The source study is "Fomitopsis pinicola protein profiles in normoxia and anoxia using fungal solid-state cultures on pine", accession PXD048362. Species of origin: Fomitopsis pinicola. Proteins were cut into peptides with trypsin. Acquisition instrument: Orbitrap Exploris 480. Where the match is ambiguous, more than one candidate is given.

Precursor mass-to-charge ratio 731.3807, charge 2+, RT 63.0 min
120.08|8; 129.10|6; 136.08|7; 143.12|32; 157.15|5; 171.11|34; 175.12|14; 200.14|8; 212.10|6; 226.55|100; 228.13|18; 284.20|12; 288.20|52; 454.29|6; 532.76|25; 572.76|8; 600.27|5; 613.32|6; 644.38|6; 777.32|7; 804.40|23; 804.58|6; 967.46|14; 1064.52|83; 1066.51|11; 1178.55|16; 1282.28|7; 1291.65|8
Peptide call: AVLNPYC(cam)QIDIR, probability 99%
Error: +1.5 ppm | Cleavages seen: 7 of 11 | Observed mass: 1460.747 Da | Order not fixed by the main ion series: A1-V2, C7-D10
Fragment assignments: y1 at 175.12, y2 at 288.20, y6 at 804.40, y7 at 967.46, y8 at 1064.52, y8 2+ at 532.76, y9 at 1178.55, y10 at 1291.65, b2 at 171.11, b3 at 284.20, a2 at 143.12, int LN-CO at 200.14, int NP at 212.10, int LN at 228.13, int PYC(cam)QID at 777.32, immonium Y at 136.08